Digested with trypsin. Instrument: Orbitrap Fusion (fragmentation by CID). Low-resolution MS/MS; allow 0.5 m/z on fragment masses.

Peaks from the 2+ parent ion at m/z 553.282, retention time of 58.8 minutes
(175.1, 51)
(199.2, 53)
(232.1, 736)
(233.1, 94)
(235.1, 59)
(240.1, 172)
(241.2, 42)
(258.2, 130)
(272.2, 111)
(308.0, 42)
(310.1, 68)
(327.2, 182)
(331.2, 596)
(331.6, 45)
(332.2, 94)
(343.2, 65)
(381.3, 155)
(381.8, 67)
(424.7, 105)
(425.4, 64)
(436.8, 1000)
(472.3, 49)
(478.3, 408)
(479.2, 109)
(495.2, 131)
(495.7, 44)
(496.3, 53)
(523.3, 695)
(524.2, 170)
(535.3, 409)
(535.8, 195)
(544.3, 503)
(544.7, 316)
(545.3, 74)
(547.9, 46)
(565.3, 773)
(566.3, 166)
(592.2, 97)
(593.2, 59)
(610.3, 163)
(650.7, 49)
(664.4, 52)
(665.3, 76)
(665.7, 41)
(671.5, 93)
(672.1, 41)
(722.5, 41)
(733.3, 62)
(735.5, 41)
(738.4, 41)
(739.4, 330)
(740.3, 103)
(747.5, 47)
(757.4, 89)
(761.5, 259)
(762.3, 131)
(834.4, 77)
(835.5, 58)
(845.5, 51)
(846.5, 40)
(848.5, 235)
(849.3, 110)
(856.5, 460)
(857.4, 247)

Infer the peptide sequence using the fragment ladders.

At charge 2+, a precursor m/z of 553.282 gives a neutral mass of 1104.549 Da.

y ions in order from the C-terminus, measured from water plus a proton (19.018):
y1 175.1: +156.1 = R
y2 232.1: +57.0 = G
y3 331.2: +99.1 = V
y4 478.3: +147.1 = F
y5 565.3: +87.0 = S
y6 664.4: +99.1 = V
y7 761.5: +97.1 = P
y8 848.5: +87.0 = S
MH+ minus the last y ion: 257.1 = maybe A + W, or C(+57.02) + P, or E + K/Q, or R + T; order not shown

These singly charged ions give only part of the sequence: [257.1]SPVSFVGR.

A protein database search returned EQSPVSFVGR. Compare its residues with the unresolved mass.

257.1 = EQ (calculated 257.101)
The peptide's calculated mass is 1104.556 Da.

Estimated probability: 99%
Ion assignments: 175.1 (y1), 232.1 (y2), 331.2 (y3), 478.3 (y4), 565.3 (y5), 664.4 (y6), 761.5 (y7), 381.3 (y7²⁺), 848.5 (y8), 424.7 (y8²⁺), 258.2 (b2), 240.1 (b2-H2O), 327.2 (b3-H2O), 523.3 (b5-H2O), 610.3 (b6-H2O), 757.4 (b7-H2O), 856.5 (b8-H2O), 544.3 (precursor-H2O²⁺), 479.2 (y4+i), 566.3 (y5+i), 762.3 (y7+i), 849.3 (y8+i)